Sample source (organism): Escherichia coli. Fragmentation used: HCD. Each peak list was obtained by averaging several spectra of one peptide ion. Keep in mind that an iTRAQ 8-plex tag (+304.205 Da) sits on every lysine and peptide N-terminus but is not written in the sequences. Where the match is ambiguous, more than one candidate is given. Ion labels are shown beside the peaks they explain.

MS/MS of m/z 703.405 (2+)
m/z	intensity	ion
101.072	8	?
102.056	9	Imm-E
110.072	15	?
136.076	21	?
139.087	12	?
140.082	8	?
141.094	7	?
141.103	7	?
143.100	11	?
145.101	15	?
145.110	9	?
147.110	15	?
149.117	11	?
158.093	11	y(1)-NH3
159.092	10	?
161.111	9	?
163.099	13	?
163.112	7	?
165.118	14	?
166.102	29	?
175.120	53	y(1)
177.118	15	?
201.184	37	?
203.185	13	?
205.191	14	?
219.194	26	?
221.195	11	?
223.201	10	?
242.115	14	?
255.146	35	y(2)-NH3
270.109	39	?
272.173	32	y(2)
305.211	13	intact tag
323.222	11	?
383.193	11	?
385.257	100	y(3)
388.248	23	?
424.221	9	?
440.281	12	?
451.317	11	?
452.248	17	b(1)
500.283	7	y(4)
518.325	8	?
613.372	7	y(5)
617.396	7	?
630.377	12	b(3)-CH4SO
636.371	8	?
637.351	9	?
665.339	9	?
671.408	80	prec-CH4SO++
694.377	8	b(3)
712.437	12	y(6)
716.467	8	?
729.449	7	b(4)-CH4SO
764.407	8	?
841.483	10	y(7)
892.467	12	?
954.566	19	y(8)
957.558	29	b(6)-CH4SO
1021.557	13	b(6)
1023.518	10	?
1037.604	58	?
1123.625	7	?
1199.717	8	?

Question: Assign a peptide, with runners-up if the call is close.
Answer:
- M[Oxidation]LEVLDIPR: near certain

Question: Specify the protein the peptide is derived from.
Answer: Glycerol kinase (glpK, P0A6F3), residues 204 to 212.